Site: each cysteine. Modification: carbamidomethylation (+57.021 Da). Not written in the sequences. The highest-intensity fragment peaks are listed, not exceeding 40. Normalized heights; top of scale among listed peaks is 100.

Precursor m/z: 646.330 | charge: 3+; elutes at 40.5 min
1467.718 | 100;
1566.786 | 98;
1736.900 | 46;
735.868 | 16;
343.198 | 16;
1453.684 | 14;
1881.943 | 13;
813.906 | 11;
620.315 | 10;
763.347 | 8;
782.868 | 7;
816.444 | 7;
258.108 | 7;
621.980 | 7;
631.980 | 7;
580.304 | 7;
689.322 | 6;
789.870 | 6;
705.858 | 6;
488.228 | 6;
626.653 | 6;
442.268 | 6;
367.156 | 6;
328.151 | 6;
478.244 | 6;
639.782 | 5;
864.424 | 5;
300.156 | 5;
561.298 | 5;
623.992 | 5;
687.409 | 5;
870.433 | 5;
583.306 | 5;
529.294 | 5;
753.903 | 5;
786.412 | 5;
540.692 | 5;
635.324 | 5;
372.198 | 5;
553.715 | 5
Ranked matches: {"AEGIVGGNAMDRHNLNLR": "90%"}
Molecular formula: C79H133N29O26S | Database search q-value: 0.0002 | Source protein: SusC-like TonB-dependent receptor (Fjoh_2043, A5FI95) | Organism: Flavobacterium johnsoniae | Precursor neutral mass: 1935.968 Da | Stretches of unproven order: A1-E2, G7-N8, A9-R18
Annotated peaks:
1467.718 | 100 y13;
1566.786 | 98 y14;
1736.900 | 46 y16;
735.868 | 16 n/a;
343.198 | 16 n/a;
1453.684 | 14 n/a;
1881.943 | 13 n/a;
813.906 | 11 n/a;
620.315 | 10 y10²⁺;
763.347 | 8 n/a;
782.868 | 7 n/a;
816.444 | 7 n/a;
258.108 | 7 b3;
621.980 | 7 n/a;
631.980 | 7 n/a;
580.304 | 7 n/a;
689.322 | 6 n/a;
789.870 | 6 n/a;
705.858 | 6 y12²⁺;
488.228 | 6 n/a;
626.653 | 6 n/a;
442.268 | 6 n/a;
367.156 | 6 n/a;
328.151 | 6 n/a;
478.244 | 6 n/a;
639.782 | 5 n/a;
864.424 | 5 n/a;
300.156 | 5 int(EGI);
561.298 | 5 n/a;
623.992 | 5 n/a;
687.409 | 5 n/a;
870.433 | 5 n/a;
583.306 | 5 n/a;
529.294 | 5 n/a;
753.903 | 5 n/a;
786.412 | 5 n/a;
540.692 | 5 n/a;
635.324 | 5 n/a;
372.198 | 5 n/a;
553.715 | 5 n/a

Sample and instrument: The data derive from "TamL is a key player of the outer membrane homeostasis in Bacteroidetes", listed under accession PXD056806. The origin of the sample is Flavobacterium johnsoniae. Digest: trypsin. Analysis was carried out on timsTOF Pro.